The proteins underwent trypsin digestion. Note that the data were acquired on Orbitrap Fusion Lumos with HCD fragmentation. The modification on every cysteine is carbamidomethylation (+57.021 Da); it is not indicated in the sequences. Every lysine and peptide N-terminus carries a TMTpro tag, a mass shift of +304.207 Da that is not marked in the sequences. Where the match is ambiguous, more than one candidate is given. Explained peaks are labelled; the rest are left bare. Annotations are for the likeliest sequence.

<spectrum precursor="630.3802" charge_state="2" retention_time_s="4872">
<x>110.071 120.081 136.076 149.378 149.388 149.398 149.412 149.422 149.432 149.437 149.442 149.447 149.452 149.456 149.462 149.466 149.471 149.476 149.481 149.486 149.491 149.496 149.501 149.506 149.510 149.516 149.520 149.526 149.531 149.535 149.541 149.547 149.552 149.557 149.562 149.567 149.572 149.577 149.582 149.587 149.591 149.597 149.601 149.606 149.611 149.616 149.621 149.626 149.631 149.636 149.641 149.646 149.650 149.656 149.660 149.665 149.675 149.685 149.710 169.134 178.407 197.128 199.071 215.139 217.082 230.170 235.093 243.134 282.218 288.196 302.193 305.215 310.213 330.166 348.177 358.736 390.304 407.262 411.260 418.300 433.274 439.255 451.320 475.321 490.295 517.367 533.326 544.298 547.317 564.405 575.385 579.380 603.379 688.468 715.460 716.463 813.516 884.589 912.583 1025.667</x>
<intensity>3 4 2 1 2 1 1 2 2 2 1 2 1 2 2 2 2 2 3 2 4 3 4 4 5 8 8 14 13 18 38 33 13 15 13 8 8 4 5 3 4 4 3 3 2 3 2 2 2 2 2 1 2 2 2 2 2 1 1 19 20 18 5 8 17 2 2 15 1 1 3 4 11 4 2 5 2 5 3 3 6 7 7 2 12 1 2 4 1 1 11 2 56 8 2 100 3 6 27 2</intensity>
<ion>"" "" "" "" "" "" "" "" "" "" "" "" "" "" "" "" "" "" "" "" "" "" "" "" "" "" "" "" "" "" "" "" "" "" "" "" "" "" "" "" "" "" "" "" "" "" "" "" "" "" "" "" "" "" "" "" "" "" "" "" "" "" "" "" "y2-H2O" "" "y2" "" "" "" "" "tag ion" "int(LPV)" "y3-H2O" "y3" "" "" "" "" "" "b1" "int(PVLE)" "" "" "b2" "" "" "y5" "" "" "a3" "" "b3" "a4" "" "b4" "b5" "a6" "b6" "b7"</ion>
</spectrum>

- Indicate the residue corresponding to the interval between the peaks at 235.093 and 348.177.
  The peaks are 113.084 apart, matching leucine or isoleucine (L/I) with residue mass 113.084.

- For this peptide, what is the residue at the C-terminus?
  Serine, S.

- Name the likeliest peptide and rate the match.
  QGLLPVLES (prob. 99%)

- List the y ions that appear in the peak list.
  y2, y3 and y5.

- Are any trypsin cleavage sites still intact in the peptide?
  None present.